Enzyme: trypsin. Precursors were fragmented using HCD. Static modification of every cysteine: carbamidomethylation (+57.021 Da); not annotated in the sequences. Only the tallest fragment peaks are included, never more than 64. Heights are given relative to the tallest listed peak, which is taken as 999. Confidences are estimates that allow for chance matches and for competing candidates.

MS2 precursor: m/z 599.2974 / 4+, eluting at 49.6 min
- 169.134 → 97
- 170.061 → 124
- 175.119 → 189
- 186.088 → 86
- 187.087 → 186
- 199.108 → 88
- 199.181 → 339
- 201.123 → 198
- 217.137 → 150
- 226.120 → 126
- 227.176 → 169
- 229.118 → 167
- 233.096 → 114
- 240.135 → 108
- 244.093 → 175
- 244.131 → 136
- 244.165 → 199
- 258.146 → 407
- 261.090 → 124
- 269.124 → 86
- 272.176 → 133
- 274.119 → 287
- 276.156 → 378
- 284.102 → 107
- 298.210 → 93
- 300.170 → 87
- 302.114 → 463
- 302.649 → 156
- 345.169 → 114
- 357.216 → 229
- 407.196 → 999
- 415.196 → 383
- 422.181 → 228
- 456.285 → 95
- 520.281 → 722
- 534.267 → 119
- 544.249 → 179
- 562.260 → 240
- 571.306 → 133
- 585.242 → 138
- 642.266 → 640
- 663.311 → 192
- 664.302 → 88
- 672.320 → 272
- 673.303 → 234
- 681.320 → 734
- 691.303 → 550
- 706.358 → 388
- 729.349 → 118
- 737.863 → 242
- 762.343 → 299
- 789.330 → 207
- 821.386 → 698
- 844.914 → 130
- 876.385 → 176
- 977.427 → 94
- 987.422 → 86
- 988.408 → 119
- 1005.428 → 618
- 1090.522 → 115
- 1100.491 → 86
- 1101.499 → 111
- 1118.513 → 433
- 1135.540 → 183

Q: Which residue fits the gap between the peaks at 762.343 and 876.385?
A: The separation is 114.042, consistent with asparagine (N) at residue mass 114.043.

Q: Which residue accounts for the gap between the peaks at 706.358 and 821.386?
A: The gap comes to 115.028. The residue that fits is aspartate (D), residue mass 115.027.

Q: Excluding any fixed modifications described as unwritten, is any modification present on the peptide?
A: No reportable modification.

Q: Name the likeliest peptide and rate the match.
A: {"EREFEANEIKDLVDWIMEK": "high, 99%"}

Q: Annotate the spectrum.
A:
407.196,y3
681.320,b11++
520.281,y4
821.386,y6
1005.428,b8
691.303,b5
302.114,DW internal
1118.513,b9
258.146,y2-H2O
706.358,y5
415.196,b3
276.156,y2
762.343,b6
274.119,DW-CO internal
672.320,b11-H2O++
737.863,b12++
562.260,b4
357.216,IKD internal
201.123,DL-CO internal
663.311,a5
544.249,b4-H2O
876.385,b7
244.093,NE internal
229.118,DL internal
244.131,KD internal
272.176,WI-CO internal
844.914,b14++
261.090,ME internal
534.267,a4
988.408,b8-NH3
729.349,b12-NH3++
1090.522,a9
345.169,y5-NH3++
233.096,ME-CO internal
456.285,KDLV internal
977.427,a8
300.170,WI internal
987.422,b8-H2O
186.088,AN internal
269.124,b2-NH3

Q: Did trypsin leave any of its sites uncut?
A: Yes; the enzyme missed 2, after R2 and K10.